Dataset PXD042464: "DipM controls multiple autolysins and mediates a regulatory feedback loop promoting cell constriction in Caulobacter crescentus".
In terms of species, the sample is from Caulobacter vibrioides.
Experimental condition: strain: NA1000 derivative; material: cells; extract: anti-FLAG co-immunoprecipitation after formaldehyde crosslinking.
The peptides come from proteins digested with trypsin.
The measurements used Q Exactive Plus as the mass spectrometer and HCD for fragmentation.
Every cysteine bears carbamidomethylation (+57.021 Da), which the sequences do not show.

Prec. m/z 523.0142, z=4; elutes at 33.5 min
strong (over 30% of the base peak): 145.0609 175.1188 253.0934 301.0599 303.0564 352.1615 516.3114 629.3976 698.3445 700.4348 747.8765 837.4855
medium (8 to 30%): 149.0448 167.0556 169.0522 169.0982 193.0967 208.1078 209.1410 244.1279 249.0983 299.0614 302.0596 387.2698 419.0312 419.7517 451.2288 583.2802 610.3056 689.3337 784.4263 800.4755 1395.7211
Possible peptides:
#1 SGVVDHVAENDEHALEIVR (prob. 0.99)
Formula: C88H141N27O32 | Calculated mass: 2088.0236 Da | Precursor error: +2.0 ppm | Matched intensity: 60% | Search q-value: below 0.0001 | Protein: Methylcrotonyl-CoA carboxylase carboxyl transferase subunit (CCNA_02252, A0A0H3CBL1) | Position in protein: 242-260 | Organism: Caulobacter vibrioides | Residues whose order the peaks leave open: S1-G2, V4-H6, A8-E12, I17-V18
What each peak is:
145.0609 b2
175.1188 y1
244.1279 b3
253.0934 int(DH)
352.1615 int(VDH)
387.2698 y3
451.2288 int(VVDH)
516.3114 y4
629.3976 y5
689.3337 y12-H2O++
698.3445 y12++
700.4348 y6
747.8765 y13++
837.4855 y7